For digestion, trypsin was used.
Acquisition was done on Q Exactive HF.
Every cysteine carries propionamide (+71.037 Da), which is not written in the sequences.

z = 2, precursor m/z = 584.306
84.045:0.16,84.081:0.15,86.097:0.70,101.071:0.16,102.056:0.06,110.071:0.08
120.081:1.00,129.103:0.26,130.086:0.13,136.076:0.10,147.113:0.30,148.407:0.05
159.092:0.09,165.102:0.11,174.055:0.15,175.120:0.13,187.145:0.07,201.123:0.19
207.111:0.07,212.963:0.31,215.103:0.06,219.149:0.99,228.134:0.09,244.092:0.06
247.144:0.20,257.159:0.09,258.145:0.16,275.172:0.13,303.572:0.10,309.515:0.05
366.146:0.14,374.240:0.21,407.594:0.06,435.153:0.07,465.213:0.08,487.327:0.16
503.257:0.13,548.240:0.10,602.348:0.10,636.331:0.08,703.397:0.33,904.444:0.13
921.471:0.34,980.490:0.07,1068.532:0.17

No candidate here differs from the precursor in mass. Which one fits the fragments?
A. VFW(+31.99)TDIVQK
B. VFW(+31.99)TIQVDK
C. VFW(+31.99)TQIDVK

Option A. Match counts for b and y ions: 10 for A, 7 for B and 7 for C.

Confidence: strong
Labelled peaks:
ion	m/z
immonium Q-NH3	84.045
immonium K-NH3	84.081
immonium L/I	86.097
immonium Q	101.071
immonium F	120.081
y1-H2O	129.103
y1-NH3	130.086
y1	147.113
immonium W	159.092
a2	219.149
int. VQ	228.134
b2	247.144
y2-H2O	257.159
y2-NH3	258.145
y2	275.172
int. FW(+31.99)	366.146
y3	374.240
int. W(+31.99)TD	435.153
b3	465.213
y4	487.327
y5	602.348
y6	703.397
y7-NH3	904.444
y7	921.471
y8	1068.532